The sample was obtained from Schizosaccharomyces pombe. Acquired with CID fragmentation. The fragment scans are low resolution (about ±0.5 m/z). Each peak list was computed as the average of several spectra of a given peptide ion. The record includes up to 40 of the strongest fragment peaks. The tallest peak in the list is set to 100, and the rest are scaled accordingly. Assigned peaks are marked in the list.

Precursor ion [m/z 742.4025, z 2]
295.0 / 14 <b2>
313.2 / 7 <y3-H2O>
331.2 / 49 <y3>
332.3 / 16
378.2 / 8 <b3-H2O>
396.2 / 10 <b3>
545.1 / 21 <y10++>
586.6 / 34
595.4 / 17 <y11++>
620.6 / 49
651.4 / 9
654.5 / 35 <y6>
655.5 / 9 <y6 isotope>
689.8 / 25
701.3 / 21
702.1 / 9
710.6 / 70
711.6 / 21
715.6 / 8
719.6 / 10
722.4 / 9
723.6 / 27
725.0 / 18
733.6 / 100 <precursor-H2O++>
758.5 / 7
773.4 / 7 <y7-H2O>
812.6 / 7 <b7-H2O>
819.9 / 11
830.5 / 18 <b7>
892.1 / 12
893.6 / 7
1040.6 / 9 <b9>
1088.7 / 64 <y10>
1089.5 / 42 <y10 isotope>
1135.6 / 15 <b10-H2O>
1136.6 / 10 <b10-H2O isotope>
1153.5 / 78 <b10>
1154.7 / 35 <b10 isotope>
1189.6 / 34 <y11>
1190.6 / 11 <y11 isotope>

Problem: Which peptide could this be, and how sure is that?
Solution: FM(+15.99)TPVTHPLLPSK, 99%

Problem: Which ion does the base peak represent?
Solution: The peak at m/z 733.6 is the ion precursor-H2O++, which here means the whole peptide after loss of water.